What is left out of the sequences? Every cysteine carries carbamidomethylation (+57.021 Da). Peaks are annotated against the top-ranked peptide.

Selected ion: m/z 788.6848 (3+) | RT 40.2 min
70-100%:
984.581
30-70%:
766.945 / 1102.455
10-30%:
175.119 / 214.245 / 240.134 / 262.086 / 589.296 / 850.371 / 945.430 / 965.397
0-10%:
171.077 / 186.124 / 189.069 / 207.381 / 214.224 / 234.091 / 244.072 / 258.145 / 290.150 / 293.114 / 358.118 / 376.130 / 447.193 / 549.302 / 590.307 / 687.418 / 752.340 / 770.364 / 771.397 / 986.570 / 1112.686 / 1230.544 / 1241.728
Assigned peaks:
- y1, 175.119
- y7, 850.371
- y8, 965.397
- y9, 1102.455
- y10, 1230.544
- y12^2, 752.340
- y16^2, 945.430
- b2, 262.086
- b3, 376.130
- b2-18, 244.072
- b3-18, 358.118
- a2, 234.091
Suggested sequence: CTNVDSLACLKHDECSEAVR
Certainty: 90%
PTMs: only the fixed ones
Molecular formula: C93H154N30O36S3
Precursor mass error: +0.9 ppm
Explained intensity: 38%
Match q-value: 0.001

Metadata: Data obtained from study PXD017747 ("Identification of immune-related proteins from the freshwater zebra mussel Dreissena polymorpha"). In terms of species, the sample is from Dreissena polymorpha. Proteolytic enzyme: trypsin. Mass spectrometer used: Q Exactive HF.